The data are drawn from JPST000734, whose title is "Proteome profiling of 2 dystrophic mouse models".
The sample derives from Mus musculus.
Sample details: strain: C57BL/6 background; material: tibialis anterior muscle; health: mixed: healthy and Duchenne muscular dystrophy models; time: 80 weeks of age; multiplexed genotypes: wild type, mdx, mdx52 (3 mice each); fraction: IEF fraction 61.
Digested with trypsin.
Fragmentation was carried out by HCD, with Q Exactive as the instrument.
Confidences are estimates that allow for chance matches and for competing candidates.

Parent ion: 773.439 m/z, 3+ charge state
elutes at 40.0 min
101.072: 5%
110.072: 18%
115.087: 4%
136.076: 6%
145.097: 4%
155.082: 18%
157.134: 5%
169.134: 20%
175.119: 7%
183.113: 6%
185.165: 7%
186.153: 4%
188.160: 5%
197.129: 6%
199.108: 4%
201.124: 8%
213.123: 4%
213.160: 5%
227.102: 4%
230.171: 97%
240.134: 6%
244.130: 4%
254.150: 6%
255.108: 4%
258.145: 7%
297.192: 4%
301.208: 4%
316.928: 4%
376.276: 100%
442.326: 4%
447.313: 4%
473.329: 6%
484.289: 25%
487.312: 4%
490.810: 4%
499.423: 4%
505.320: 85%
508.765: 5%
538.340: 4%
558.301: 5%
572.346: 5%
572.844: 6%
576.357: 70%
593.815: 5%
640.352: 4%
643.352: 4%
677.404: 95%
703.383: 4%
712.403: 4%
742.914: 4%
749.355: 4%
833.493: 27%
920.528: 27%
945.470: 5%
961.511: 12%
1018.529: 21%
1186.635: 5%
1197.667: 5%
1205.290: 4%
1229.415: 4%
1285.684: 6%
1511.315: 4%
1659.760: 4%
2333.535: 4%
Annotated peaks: y1 at 376.276, y2 at 505.320, y3 at 576.357, y4 at 677.404, y6 at 833.493, y7 at 920.528, b2 at 213.160, b4 at 484.289, b9 at 961.511, b10 at 1018.529, b11^2 at 558.301, b13 at 1285.684, b13^2 at 643.352, y2-18 at 487.312, a2 at 185.165, int PG at 155.082, int PV-28 at 169.134, int IS-18 at 183.113, int PV at 197.129, int PE-28 at 199.108, int IS at 201.124, int PE at 227.102, int ISG-18 at 240.134, int SGV at 244.130, int GPV at 254.150, int ISG at 258.145, cleaved tag at 230.171
Top candidate: VLDRPGPPEGPVAISGVTAEK[+229.1629] [probable]
Calculated mass: 2317.2845 Da
Protein: Titin (Ttn, A2ASS6)
Location: 24422-24442
Protein's organism: Mus musculus